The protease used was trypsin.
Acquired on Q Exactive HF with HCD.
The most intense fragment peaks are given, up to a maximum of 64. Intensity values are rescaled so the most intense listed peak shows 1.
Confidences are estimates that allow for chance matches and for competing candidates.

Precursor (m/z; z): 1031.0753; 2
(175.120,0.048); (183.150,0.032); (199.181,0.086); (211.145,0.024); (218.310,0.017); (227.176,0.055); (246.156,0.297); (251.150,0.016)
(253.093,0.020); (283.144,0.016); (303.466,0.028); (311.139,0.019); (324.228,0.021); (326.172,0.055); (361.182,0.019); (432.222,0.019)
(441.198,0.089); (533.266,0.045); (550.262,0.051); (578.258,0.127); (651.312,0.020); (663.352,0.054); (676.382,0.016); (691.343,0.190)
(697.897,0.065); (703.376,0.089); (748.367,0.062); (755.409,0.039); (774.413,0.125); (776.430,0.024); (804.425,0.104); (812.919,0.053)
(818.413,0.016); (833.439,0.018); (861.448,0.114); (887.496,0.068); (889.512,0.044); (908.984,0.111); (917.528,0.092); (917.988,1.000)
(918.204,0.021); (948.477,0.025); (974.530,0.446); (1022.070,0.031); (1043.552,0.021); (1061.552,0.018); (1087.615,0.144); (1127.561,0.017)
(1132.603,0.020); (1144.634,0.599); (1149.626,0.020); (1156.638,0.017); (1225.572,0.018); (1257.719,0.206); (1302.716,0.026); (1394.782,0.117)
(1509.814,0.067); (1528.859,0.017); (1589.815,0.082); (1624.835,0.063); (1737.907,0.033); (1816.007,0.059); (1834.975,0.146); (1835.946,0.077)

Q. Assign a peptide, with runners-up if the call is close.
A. IIPIDDHLGISIAGLTADAR
Confidence: 0.99

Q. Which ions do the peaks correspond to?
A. y(18)²⁺ at 917.99 | y(12) at 1144.63 | b(9) at 974.53 | y(2) at 246.16 | y(13) at 1257.72 | int(PIDDHL) at 691.34 | y(18) at 1834.98 | b(10) at 1087.62 | int(PIDDH) at 578.26 | y(8) at 774.41 | y(14) at 1394.78 | y(18)-H2O²⁺ at 908.98 | b(7) at 804.43 | y(7) at 703.38 | int(PIDD) at 441.20 | a(2) at 199.18 | y(9) at 887.50 | y(15) at 1509.81 | y(14)²⁺ at 697.90 | y(16) at 1624.84 | b(18) at 1816.01 | b(2) at 227.18 | int(PID) at 326.17 | y(16)²⁺ at 812.92 | y(1) at 175.12 | y(5) at 533.27 | y(15)²⁺ at 755.41 | y(17) at 1737.91 | int(IP-CO) at 183.15 | precursor-H2O²⁺ at 1022.07 | int(IP) at 211.15 | a(7) at 776.43 | b(3) at 324.23 | int(DH) at 253.09 | y(4) at 432.22 | y(3) at 361.18 | b(11)-H2O at 1156.64 | b(15) at 1528.86 | int(HL) at 251.15

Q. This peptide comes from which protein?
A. Proteasome subunit alpha type-1 (Prosalpha6, P12881), residues 63 to 82.

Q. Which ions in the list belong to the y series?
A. y1, y2, y3, y4, y5, y7, y8, y9, y12, y13, y14, y15, y16, y17 and y18.